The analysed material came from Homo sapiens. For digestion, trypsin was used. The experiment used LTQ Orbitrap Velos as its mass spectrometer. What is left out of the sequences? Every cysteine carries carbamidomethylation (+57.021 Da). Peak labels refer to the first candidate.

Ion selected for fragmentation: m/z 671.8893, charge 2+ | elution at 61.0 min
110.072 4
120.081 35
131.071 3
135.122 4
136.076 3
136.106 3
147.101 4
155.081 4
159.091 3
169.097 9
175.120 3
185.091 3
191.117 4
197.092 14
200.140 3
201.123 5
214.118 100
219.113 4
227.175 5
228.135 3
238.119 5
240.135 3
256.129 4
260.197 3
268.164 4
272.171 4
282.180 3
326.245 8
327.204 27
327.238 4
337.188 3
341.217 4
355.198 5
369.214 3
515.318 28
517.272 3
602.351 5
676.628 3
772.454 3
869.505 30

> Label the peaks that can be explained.
260.197: y2 | 515.318: y5 | 602.351: y6 | 772.454: y8 | 869.505: y9 | 214.118: b2 | 327.204: b3 | 197.092: b2-NH3 | 155.081: internal PG | 185.091: internal SP | 200.140: internal NL-CO | 201.123: internal LS | 228.135: internal NL | 238.119: internal PSA-H2O | 256.129: internal PSA | 268.164: internal PGL | 355.198: internal PGLS | 369.214: internal PSAL | 120.081: F immonium

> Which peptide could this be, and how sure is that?
VNLFPGLSPSALK
ID confidence: 0.99

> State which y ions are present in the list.
y2, y5, y6, y8 and y9.

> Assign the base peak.
The ion at m/z 214.118 is b2, corresponding to the first 2 residues (VN), charge 1+.